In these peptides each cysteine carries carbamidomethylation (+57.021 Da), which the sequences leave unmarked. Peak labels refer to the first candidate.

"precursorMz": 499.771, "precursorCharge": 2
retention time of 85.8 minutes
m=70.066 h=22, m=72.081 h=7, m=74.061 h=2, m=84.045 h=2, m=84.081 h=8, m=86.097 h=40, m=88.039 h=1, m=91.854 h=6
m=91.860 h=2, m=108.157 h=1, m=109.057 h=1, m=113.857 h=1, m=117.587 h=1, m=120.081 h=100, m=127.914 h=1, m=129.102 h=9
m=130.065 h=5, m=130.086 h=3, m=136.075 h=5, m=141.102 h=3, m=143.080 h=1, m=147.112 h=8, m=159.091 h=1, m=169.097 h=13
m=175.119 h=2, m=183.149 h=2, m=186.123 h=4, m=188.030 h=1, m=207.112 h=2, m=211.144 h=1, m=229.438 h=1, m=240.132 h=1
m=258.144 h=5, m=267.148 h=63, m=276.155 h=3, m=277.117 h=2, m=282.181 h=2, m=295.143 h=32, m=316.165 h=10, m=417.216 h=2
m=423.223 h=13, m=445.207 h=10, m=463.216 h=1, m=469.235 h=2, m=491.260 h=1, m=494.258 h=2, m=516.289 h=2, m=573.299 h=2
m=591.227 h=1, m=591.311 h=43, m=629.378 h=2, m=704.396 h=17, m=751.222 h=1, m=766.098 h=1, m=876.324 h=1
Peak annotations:
* 147.112 = y1 +K
* 276.155 = y2 +E
* 423.223 = y3 +F
* 494.258 = y4 +A
* 591.311 = y5 +P
* 704.396 = y6 +I
* 295.143 = b2 +FF
* 129.102 = y1-H2O
* 130.086 = y1-NH3
* 258.144 = y2-H2O
* 573.299 = y5-H2O
* 267.148 = a2
* 491.260 = p-NH3^2
* 141.102 = PA-CO internal
* 169.097 = PA internal
* 183.149 = IP-CO internal
* 211.144 = IP internal
* 277.117 = FE internal
* 282.181 = IPA internal
* 316.165 = PAF internal
* 445.207 = PAFE internal
* 70.066 = immonium P
* 84.045 = immonium E-H2O
* 84.081 = immonium K-NH3
* 86.097 = immonium L/I
* 120.081 = immonium F
Sequence: FFIPAFEK
Certainty: almost certain, 99%
Modifications: none; Calculated mass: 997.5273 Da; Share of listed intensity explained: 87%; Cleavages seen: 6 of 7; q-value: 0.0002; From protein: Oxysterol-binding protein homolog 6 (OSH6, Q02201); Observed mass: 997.527 Da; Residues whose order the peaks leave open: none

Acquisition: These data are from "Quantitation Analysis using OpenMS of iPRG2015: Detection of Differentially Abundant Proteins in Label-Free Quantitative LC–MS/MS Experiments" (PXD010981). The sample is from Saccharomyces cerevisiae. Yeast tryptic digest (200 ng) spiked with six protein digests; reduced, iodoacetamide-alkylated, trypsin digested; 110 min C18 nanoLC gradient on Easy-nLC 1000; Q Exactive DDA top-10 HCD, profile mode. Sample details: strain: S288c (ATCC 204508); material: tryptic digest of whole cells with spiked-in protein digests; spike-in mixture: sample 1. Protease: trypsin. Fragmentation was carried out by HCD, with Q Exactive as the instrument.